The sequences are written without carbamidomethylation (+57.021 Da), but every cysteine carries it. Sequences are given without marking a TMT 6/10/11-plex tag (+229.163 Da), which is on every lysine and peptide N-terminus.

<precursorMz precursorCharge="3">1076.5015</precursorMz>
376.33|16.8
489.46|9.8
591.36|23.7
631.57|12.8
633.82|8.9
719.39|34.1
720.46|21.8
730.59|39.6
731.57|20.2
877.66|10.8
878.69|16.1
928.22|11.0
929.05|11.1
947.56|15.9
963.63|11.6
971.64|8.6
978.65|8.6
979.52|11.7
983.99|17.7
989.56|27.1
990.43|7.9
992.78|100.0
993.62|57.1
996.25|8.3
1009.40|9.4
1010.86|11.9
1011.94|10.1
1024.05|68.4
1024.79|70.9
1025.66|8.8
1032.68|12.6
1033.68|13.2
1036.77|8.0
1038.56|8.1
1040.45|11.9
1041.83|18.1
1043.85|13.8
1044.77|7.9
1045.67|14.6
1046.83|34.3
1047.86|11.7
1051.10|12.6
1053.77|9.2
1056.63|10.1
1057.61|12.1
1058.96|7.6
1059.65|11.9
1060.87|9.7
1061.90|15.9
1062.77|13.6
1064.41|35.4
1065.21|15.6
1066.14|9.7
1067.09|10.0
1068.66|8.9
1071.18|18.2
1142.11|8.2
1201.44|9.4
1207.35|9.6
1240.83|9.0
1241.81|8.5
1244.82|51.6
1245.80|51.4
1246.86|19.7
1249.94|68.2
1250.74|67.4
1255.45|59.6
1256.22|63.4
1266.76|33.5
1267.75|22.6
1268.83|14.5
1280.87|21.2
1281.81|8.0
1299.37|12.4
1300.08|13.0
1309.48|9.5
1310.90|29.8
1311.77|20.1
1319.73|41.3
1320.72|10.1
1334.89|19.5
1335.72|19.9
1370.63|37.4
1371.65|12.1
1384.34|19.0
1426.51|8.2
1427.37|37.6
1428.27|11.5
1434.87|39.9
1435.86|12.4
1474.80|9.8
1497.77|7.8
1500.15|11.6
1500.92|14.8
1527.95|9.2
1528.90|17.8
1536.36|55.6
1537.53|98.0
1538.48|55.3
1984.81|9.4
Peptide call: MTEQPMMCAYCVTEPSAGSDVAAIK and a sodium ion in place of a proton (+21.982 Da), position not fixed by the fragments [0.90]
From protein: Medium-chain specific acyl-CoA dehydrogenase, mitochondrial (Acadm, P45952)
Position in protein: 149-173
Measured neutral mass: 3226.483 Da
Peak labels: 376.33 [y1], 489.46 [y2], 591.36 [b3], 631.57 [y4], 719.39 [b4], 730.59 [y5], 731.57 [y5 isotope], 878.69 [y15 2+], 947.56 [b6], 971.64 [y8-H2O], 989.56 [y8], 990.43 [y8 isotope], 992.78 [b14 2+], 1244.82 [y11], 1249.94 [b20 2+], 1255.45 [y21 2+], 1299.37 [b21 2+], 1309.48 [b9], 1334.89 [b22 2+]

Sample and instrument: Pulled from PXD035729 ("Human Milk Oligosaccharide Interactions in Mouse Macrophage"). The sample derives from Mus musculus. Recorded for this sample: strain: RAW 264.7; material: macrophage cells; extract: streptavidin enrichment of probe-crosslinked proteins. The proteins underwent trypsin digestion. Note that fragmentation was by CID. Fragments were measured at unit resolution, so match them within 0.5 m/z.